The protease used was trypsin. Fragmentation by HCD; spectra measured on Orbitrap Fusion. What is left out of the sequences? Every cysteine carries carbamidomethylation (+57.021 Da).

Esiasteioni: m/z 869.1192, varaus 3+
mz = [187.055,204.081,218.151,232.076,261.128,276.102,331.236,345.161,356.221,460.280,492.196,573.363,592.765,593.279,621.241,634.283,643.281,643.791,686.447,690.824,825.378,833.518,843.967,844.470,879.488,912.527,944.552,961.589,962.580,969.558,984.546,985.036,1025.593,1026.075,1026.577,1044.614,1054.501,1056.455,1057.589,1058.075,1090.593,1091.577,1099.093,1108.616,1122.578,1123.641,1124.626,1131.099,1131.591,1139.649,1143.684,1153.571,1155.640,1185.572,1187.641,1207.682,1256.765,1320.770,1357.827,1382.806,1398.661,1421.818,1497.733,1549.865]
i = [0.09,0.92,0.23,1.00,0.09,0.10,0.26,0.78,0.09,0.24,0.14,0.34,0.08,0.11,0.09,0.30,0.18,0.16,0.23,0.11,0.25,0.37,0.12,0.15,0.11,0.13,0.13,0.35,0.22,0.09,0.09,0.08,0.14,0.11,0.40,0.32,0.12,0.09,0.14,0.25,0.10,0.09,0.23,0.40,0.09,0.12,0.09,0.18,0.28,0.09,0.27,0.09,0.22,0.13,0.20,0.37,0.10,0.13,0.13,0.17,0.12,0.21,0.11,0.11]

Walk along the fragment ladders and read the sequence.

Precursor m/z 869.1192 at 3+ works out to 2604.336 Da neutral mass.

The y series goes from the C-terminus, and its starting value is water plus a proton (19.018):
y2 218.151: +199.133 = a gap consistent with A + K
y3 331.236: +113.085 = L/I
y4 460.280: +129.044 = E
y5 573.363: +113.083 = L/I
y6 686.447: +113.084 = L/I
y7 833.518: +147.071 = F
y8 961.589: +128.071 = Q
y9 1108.616: +147.027 = M(+15.99)
y10 1207.682: +99.066 = V
y11 1320.770: +113.088 = L/I
y12 1421.818: +101.048 = T
y13 1549.865: +128.047 = Q
Final y -> MH+: 1055.48 = residues left unassigned

b series, N-terminal residue first, counted from a proton (1.007):
b2 232.076: +231.069 = a gap consistent with A + C(+57.02)
b3 345.161: +113.085 = L/I
b4 492.196: +147.035 = M(+15.99)
b5 621.241: +129.045 = E
b? 1056.455: +435.214 = residues left unassigned
b? 1398.661: +342.206 = residues left unassigned
b? 1497.733: +99.072 = V

Putting the steps together: <231.069>LM(ox)E<435.214>QTLVM(ox)QFLLEL<199.133>. This is not a full sequence. Any L could be I.

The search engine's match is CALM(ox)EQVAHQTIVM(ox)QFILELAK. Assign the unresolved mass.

C(cam)A accounts for the 231.069 gap (calc. 231.068).
QVAH accounts for the 435.214 gap (calc. 435.223).
AK accounts for the 199.133 gap (calc. 199.132).
Whole peptide: calculated 2604.311 Da, measured 2604.336.

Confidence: 99%
Labelled peaks: 218.151 is y2, 331.236 is y3, 460.280 is y4, 573.363 is y5, 686.447 is y6, 833.518 is y7, 961.589 is y8, 1108.616 is y9, 1207.682 is y10, 1320.770 is y11, 1421.818 is y12, 1549.865 is y13, 843.967 is y14²⁺, 879.488 is y15²⁺, 1057.589 is y18²⁺, 1131.099 is y19²⁺, 1187.641 is y20²⁺, 232.076 is b2, 345.161 is b3, 492.196 is b4, 621.241 is b5, 1056.455 is b9, 592.765 is b10²⁺, 643.281 is b11²⁺, 1398.661 is b12, 1497.733 is b13, 944.552 is y8-NH3, 1044.614 is y9-CH4SO, 1090.593 is y9-H2O, 1091.577 is y9-NH3, 1143.684 is y10-CH4SO, 1256.765 is y11-CH4SO, 984.546 is y17-NH3²⁺, 1099.093 is y19-CH4SO²⁺, 1122.578 is y19-NH3²⁺, 1155.640 is y20-CH4SO²⁺, 634.283 is b11-H2O²⁺, 690.824 is b12-H2O²⁺, 204.081 is a2, 261.128 is internal LM(ox), 276.102 is internal M(ox)Q, 356.221 is internal ILE, 844.470 is y14²⁺ M+1, 1131.591 is y19²⁺ M+1